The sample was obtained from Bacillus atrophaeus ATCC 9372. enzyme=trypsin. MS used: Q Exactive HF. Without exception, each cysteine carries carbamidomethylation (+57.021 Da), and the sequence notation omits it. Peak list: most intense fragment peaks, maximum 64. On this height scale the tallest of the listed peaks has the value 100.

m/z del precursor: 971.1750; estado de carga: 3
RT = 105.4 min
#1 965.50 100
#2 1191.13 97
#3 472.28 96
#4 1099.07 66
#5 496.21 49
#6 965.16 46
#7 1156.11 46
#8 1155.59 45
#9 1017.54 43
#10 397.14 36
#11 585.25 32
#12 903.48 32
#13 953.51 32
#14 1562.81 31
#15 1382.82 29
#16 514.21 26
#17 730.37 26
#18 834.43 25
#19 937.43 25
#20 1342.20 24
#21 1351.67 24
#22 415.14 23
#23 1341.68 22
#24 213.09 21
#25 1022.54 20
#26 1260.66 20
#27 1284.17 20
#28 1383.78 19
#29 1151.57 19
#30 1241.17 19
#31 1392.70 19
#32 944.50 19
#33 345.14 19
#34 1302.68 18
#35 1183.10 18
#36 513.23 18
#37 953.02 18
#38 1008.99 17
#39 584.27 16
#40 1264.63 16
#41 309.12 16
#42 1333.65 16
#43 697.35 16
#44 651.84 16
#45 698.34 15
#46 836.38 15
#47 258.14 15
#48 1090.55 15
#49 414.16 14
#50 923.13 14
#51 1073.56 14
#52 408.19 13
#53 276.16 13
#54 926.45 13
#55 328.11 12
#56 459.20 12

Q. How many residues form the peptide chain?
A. Residues: 26.

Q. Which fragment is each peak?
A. 276.16: y2 | 472.28: y4 | 944.50: y8 | 1073.56: y9 | 1302.68: y11 | 651.84: y11^2+ | 1562.81: y13 | 903.48: y16^2+ | 953.02: y17^2+ | 1017.54: y18^2+ | 1099.07: y19^2+ | 1155.59: y20^2+ | 1191.13: y21^2+ | 1284.17: y23^2+ | 1341.68: y24^2+ | 345.14: b3 | 258.14: y2-H2O | 1090.55: y19-NH3^2+ | 213.09: b2-NH3 | 328.11: b3-NH3 | 414.16: b4-H2O | 415.14: b4-NH3 | 513.23: b5-H2O | 514.21: b5-NH3 | 584.27: b6-H2O | 585.25: b6-NH3 | 697.35: b7-H2O | 698.34: b7-NH3 | 965.16: prec-H2O^3+ | 965.50: prec-NH3^3+

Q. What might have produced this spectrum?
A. QTDSVALYEVGSVFLTKEENTKPVEK
Confidence: probable, 90%

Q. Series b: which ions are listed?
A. b3.

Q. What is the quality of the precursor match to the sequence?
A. The theoretical value, m/z 971.1694, yields a relative error of +5.8 ppm.